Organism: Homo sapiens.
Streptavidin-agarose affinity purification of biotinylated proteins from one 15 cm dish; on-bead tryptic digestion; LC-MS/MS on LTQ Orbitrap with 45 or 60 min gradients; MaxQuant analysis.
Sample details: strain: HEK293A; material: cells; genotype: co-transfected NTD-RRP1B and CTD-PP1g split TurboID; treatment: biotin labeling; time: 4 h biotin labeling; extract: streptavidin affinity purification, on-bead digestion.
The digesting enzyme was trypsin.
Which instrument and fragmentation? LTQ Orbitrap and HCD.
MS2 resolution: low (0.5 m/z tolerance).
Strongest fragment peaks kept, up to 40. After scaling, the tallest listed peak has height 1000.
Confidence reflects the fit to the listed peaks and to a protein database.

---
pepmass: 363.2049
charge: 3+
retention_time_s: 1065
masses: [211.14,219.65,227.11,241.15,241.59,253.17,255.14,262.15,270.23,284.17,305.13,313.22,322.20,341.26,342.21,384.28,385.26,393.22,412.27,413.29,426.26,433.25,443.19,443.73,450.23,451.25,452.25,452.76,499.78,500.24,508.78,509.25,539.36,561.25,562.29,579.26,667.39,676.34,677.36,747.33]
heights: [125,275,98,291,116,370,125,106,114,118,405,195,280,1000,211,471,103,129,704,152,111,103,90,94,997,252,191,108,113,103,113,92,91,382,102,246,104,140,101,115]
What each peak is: y2 +FR at 322.20; y3 +A at 393.22; y4 +G at 450.23; y5 +E at 579.26; y6 +P at 676.34; y7 +A at 747.33; y9++ +LR at 508.78; b3 +ALR at 341.26; b4 +A at 412.27; b5++ +P at 255.14; y2-NH3 at 305.13; y4-NH3 at 433.25; a3 at 313.22; b4 M+1 at 413.29; y4 M+1 at 451.25
Best match: ALRAPEGAFR (99%)
Mods: none
Formula: C48H78N16O13
Calculated monoisotopic mass: 1086.5934 Da
Mass error: -0.5 ppm
Measured neutral mass: 1086.593 Da